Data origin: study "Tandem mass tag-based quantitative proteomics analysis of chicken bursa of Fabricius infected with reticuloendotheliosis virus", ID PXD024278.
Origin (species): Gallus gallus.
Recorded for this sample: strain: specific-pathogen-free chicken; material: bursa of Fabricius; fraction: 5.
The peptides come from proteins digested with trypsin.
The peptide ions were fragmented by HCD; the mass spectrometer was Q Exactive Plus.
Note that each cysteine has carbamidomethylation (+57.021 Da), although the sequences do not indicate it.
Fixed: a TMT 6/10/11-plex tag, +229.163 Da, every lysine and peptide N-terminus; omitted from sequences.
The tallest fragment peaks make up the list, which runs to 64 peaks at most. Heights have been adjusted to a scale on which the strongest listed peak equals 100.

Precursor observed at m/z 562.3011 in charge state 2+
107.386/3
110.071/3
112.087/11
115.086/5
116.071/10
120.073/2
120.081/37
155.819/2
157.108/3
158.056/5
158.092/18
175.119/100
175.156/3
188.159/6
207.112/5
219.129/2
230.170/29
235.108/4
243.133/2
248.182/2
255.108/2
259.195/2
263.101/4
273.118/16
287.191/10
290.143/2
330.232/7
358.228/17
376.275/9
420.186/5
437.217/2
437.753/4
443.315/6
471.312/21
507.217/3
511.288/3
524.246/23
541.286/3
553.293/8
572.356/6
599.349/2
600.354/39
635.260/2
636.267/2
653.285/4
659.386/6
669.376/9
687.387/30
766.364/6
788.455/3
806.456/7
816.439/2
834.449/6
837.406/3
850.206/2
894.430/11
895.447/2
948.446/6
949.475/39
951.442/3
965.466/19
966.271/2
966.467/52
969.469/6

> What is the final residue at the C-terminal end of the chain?
Arginine [R].

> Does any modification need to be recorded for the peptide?
No.

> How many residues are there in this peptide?
Peptide length = 8 residues.

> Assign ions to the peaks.
| m/z | ion |
|---|---|
| 175.119 | y(1) +R |
| 290.143 | y(2) +D |
| 437.217 | y(3) +F |
| 524.246 | y(4) +S |
| 653.285 | y(5) +E |
| 766.364 | y(6) +L |
| 837.406 | y(7) +A |
| 287.191 | b(1) +G |
| 358.228 | b(2) +A |
| 471.312 | b(3) +L |
| 600.354 | b(4) +E |
| 687.387 | b(5) +S |
| 834.449 | b(6) +F |
| 949.475 | b(7) +D |
| 157.108 | y(1)-H2O |
| 158.092 | y(1)-NH3 |
| 273.118 | y(2)-NH3 |
| 420.186 | y(3)-NH3 |
| 507.217 | y(4)-NH3 |
| 636.267 | y(5)-NH3 |
| 669.376 | b(5)-H2O |
| 816.439 | b(6)-H2O |
| 259.195 | a(1) |
| 330.232 | a(2) |
| 443.315 | a(3) |
| 572.356 | a(4) |
| 806.456 | a(6) |
| 553.293 | parent-H2O++ |
| 207.112 | internal SF-CO |
| 235.108 | internal SF |
| 243.133 | internal LE |
| 263.101 | internal FD |
| 112.087 | imm. R-NH3 |
| 120.081 | imm. F |
| 230.170 | intact tag |

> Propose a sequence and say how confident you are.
{"GALESFDR": "secure, 99%"}

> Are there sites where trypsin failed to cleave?
No missed sites.

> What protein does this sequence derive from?
E3 SUMO-protein ligase RanBP2 (LOC776067, A0A8V0YKW9), residues 258 to 265; the same sequence is also encoded elsewhere (other genes: 7).

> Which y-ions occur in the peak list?
y1, y2, y3, y4, y5, y6 and y7.

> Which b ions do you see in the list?
b1, b2, b3, b4, b5, b6 and b7.